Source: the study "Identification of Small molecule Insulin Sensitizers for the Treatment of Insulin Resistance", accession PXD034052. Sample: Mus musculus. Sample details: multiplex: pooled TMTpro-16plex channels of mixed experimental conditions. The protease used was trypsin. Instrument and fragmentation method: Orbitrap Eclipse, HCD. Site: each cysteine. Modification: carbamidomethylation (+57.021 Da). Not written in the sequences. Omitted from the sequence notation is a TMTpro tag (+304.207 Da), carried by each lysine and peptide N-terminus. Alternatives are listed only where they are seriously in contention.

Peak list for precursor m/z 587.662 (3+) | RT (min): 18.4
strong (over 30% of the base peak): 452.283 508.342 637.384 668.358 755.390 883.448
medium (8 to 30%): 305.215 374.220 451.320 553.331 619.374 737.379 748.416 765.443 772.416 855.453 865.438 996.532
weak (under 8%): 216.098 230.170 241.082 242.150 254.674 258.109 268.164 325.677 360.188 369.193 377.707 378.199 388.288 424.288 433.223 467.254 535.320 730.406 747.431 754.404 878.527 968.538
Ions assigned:
451.320 → y1
508.342 → y2
254.674 → y2++
637.384 → y3
765.443 → y4
878.527 → y5
452.283 → b1
553.331 → b2
668.358 → b3
755.390 → b4
883.448 → b5
996.532 → b6
619.374 → y3-H2O
747.431 → y4-H2O
748.416 → y4-NH3
374.220 → y4-H2O++
535.320 → b2-H2O
737.379 → b4-H2O
865.438 → b5-H2O
424.288 → a1
855.453 → a5
968.538 → a6
216.098 → int. SQ
242.150 → int. QL
258.109 → int. QE
305.215 → whole tag
First choice: FTDSQLQEGK (confidence 99%)
Mods: only the fixed ones; Calculated mass: 1759.9602 Da; From protein: Transgelin (Tagln, P37804); Cleavage: one end was not made by the enzyme